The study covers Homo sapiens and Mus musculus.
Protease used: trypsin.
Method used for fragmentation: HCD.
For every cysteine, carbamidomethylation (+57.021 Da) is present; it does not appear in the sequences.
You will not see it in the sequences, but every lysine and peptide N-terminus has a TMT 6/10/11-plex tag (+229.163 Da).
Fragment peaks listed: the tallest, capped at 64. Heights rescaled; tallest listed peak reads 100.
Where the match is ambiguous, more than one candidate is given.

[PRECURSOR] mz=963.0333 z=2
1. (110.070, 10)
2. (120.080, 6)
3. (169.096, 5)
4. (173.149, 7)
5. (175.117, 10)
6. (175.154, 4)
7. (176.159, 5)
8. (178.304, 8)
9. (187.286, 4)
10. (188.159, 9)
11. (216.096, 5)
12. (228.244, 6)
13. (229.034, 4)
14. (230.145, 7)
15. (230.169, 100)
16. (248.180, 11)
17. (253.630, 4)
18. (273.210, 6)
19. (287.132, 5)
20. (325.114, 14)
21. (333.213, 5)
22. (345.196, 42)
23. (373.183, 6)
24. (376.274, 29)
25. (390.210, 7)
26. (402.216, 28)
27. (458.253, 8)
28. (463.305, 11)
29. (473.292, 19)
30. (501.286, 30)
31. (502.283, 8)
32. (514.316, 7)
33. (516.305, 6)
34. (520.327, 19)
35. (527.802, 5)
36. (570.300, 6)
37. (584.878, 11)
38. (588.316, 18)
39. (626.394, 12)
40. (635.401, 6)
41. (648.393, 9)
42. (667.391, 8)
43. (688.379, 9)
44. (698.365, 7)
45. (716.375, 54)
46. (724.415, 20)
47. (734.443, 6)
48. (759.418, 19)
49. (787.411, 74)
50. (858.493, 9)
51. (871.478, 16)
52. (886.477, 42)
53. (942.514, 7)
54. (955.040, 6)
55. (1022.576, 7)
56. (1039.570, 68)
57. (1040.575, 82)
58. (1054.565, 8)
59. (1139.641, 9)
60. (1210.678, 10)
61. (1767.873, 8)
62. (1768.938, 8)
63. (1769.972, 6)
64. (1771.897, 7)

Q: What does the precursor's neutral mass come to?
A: Computed: 1924.052 Da. Method: (m/z − 1.00728) × 2.

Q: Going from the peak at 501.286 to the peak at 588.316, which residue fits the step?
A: A residue mass of 87.032, that of serine (S), matches the observed gap of 87.030.

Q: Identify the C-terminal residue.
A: K, lysine.

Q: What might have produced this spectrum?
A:
  DGVSQAVPAFGFGSK: 99%

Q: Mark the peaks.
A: 230.17 [tag ion] | 1040.58 [y8 M+1] | 787.41 [b6] | 1039.57 [y8] | 716.38 [b5] | 345.20 [b1] | 886.48 [b7] | 501.29 [b3] | 376.27 [y1] | 402.22 [b2] | 724.42 [y5] | 473.29 [a3] | 520.33 [y3] | 759.42 [a6] | 588.32 [b4] | 871.48 [y6] | 463.31 [y2] | 688.38 [a5] | 1054.57 [b9] | 667.39 [y4] | 698.37 [b5-H2O] | 942.51 [y7] | 373.18 [internal PAFG] | 570.30 [b4-H2O] | 120.08 [imm F] | 169.10 [internal PA] | 216.10 [internal SQ] | 287.13 [internal SQA]

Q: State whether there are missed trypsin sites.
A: None present.

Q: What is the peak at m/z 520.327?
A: You are looking at y3 at m/z 520.327, which corresponds to the last 3 residues (GSK), charge 1+.

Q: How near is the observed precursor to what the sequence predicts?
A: The theoretical m/z is 963.0303, which gives an error of +3.1 ppm.

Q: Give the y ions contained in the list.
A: y1, y2, y3, y4, y5, y6, y7 and y8.